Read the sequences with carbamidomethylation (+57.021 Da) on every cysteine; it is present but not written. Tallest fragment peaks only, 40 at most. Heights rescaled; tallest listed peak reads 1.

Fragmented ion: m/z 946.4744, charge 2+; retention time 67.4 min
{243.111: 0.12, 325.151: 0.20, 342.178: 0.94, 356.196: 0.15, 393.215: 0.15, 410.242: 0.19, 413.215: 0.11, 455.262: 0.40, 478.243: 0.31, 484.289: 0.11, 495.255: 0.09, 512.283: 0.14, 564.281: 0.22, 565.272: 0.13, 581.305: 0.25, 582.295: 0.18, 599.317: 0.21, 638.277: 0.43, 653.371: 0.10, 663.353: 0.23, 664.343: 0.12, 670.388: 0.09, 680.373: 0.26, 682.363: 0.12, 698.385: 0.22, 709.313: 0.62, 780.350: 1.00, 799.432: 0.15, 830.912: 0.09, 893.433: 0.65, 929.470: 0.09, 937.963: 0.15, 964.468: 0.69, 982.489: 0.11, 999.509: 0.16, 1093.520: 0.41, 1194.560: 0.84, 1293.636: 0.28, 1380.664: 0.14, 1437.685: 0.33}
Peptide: VNQIGSVTEAIAACTMAR
Confidence in the match: 99%
Runners-up: none in contention
PTMs: only the fixed ones
Precursor error: +2.7 ppm
Explained intensity: 88%
Cleavages seen: 12 of 17
Precursor neutral mass: 1890.934 Da
Order not fixed by the main ion series: V1-Q3, T15-R18
Peak identities: 243.111 -> int(NQ), 325.151 -> b3-NH3, 342.178 -> b3, 356.196 -> int(NQI), 413.215 -> int(NQIG), 455.262 -> b4, 478.243 -> y4, 484.289 -> a5, 495.255 -> b5-NH3, 512.283 -> b5, 581.305 -> b6-H2O, 582.295 -> b6-NH3, 599.317 -> b6, 638.277 -> y5, 670.388 -> a7, 680.373 -> b7-H2O, 698.385 -> b7, 709.313 -> y6, 780.350 -> y7, 799.432 -> b8, 830.912 -> y16-H2O++, 893.433 -> y8, 937.963 -> precursor-NH3++, 964.468 -> y9, 982.489 -> b10-NH3, 999.509 -> b10, 1093.520 -> y10, 1194.560 -> y11, 1293.636 -> y12, 1380.664 -> y13, 1437.685 -> y14

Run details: The biological material was derived from Adineta vaga. Enzyme used for proteolysis: trypsin. The spectra were recorded on timsTOF Pro.